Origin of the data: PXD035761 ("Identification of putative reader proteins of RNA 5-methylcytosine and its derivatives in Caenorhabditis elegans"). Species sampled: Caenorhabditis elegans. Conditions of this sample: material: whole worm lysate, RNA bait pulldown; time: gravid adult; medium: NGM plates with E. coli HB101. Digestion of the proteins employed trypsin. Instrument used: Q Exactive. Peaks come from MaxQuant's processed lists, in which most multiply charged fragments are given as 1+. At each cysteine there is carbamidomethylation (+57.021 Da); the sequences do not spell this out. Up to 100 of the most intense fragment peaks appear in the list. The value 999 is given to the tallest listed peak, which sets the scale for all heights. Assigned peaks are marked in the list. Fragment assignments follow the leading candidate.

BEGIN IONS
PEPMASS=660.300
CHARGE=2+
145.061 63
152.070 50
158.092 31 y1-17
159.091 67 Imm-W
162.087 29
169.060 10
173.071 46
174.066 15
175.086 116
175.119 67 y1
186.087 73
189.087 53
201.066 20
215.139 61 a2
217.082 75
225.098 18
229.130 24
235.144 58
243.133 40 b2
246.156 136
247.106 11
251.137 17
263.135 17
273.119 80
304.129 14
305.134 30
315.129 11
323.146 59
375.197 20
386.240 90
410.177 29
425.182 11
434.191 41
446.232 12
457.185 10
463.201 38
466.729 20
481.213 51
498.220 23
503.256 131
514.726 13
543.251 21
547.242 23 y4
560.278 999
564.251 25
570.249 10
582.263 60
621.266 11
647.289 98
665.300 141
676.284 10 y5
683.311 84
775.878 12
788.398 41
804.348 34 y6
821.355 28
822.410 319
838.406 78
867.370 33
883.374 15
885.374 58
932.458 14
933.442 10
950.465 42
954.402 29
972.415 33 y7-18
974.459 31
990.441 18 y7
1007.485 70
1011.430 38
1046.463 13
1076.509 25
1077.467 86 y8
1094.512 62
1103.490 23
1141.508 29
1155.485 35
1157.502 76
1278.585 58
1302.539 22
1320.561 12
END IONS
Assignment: LESWQEDEQR
Estimated probability: 90%
Could also be: none close
Modified residues: none
Share of listed intensity explained: 10%
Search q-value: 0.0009
From protein: Serine/threonine-protein kinase SULU (kin-18, P46549)
Taxon: Caenorhabditis elegans
Observed mass: 1318.585 Da